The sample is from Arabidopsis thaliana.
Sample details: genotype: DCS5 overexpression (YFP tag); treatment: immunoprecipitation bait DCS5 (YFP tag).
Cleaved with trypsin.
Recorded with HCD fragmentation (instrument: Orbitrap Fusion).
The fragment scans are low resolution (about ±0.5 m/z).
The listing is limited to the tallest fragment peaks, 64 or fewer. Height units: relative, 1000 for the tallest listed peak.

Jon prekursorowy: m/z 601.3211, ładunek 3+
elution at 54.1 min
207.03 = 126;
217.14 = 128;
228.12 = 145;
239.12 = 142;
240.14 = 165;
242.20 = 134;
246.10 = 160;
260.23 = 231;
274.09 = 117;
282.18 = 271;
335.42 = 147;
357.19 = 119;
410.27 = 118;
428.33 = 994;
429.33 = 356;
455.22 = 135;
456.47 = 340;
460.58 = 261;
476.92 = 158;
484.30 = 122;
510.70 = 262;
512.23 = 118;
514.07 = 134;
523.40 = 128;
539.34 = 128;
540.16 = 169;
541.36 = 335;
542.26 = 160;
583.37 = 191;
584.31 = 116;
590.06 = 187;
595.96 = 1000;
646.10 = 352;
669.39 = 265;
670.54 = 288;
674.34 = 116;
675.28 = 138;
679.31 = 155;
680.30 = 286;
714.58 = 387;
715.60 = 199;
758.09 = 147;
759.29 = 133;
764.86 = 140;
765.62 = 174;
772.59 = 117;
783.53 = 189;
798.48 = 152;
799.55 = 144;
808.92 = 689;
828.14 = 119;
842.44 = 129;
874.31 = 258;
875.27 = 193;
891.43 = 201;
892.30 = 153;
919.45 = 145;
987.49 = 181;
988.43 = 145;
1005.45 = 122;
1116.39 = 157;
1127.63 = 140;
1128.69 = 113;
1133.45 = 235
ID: WSTHYTDLEKIPALK (almost certain, 99%)
PTMs: none | Formula: C84H128N20O24 | Precursor mass error: +0.2 ppm | Share of listed intensity explained: 47% | Bond coverage: 12 of 14 | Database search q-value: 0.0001 | Residues whose order the peaks leave open: P12-A13, L14-K15
Fragment matches:
y4	428.33
y14 2+	808.92
y12 2+	714.58
y4 isotope	429.33
y11 2+	646.10
y8 2+	456.47
y5	541.36
y6	669.39
b9	1133.45
y2	260.23
b7	891.43
a2	246.10
y5 isotope	542.26
y7	798.48
y6 2+	335.42
y13 2+	764.86
y10	1127.63
b5	675.28
y9 2+	514.07
y2-H2O	242.20
y5-H2O	523.40
b3-H2O	357.19
y4-H2O	410.27
b4	512.23
b2	274.09
y10 isotope	1128.69